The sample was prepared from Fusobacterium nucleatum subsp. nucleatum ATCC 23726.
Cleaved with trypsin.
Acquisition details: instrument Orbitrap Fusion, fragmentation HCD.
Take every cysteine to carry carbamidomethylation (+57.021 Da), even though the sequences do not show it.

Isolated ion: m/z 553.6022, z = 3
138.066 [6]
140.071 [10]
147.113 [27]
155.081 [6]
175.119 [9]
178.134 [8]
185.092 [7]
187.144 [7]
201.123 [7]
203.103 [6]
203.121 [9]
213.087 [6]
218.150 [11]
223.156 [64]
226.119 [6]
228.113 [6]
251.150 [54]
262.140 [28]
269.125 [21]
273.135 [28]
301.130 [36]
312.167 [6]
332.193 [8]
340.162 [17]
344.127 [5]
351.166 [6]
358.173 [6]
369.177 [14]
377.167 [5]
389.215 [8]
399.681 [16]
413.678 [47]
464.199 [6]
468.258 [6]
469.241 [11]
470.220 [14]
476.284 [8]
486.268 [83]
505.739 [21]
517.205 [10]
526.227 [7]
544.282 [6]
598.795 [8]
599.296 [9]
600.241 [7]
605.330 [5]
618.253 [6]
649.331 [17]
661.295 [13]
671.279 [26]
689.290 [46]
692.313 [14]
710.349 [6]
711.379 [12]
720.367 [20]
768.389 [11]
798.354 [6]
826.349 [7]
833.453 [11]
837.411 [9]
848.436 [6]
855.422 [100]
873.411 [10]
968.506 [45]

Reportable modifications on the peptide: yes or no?
None to report.

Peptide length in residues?
Residue count: 15.

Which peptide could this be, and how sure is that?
{"HYTDTAHLAYPGNAK": "99%"}

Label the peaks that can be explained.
{"y1": 147.11, "PG internal": 155.08, "y2-17": 201.12, "y2": 218.15, "PGN internal": 269.13, "a2": 273.14, "b2": 301.13, "y3": 332.19, "PGNA internal": 340.16, "y4": 389.22, "b7(2+)": 413.68, "y5-17": 469.24, "b8(2+)": 470.22, "y5": 486.27, "b9(2+)": 505.74, "b4": 517.21, "b5-18": 600.24, "b5": 618.25, "y6": 649.33, "a6": 661.30, "b6-18": 671.28, "b6": 689.29, "y7": 720.37, "a7": 798.35, "b7": 826.35, "y8": 833.45}
Further peaks fit a co-eluting peptide: HLSYETISR (2+, m/z 553.29): y1 175.12, b2 251.15, y4 476.28, y5 605.33, y6 768.39, y7 855.42, y8 968.51